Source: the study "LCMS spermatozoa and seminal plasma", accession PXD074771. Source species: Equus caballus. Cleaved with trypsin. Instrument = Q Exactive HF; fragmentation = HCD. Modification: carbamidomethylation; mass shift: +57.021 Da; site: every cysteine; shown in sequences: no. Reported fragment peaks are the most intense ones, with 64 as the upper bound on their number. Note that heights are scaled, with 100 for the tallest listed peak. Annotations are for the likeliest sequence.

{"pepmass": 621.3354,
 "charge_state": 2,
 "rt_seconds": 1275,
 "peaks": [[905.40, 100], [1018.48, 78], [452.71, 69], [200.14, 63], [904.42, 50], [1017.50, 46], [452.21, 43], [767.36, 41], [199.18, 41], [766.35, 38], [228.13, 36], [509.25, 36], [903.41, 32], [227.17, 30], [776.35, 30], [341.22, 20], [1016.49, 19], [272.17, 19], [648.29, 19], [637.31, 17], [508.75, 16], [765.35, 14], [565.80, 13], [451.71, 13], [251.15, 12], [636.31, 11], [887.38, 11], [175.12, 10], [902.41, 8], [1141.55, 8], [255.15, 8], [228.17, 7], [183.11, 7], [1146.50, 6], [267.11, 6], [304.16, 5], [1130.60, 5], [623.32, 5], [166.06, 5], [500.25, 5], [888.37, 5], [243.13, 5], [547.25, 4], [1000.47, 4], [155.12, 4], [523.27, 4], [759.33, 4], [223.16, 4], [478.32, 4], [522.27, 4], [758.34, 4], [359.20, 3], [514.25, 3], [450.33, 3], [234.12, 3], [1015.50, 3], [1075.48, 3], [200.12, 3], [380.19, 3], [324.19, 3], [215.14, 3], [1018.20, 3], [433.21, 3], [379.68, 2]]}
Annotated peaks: 175.12 = y1 +R; 272.17 = y2 +P; 359.20 = y3 +S; 522.27 = y4 +Y; 636.31 = y5 +N; 765.35 = y6 +E; 902.41 = y7 +H; 451.71 = y7^2+; 1015.50 = y8 +I; 227.17 = b2 +II; 255.15 = y2-NH3; 199.18 = a2
Possible peptides:
#1 IIIHENYSPR (0.99)
PTMs: none | Theoretical neutral mass: 1240.6564 Da | Intensity explained: 15% | Bonds covered: 8 of 9 | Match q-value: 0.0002 | Taxon: Equus caballus | Observed mass: 1240.656 Da | Order not shown by the fragments: none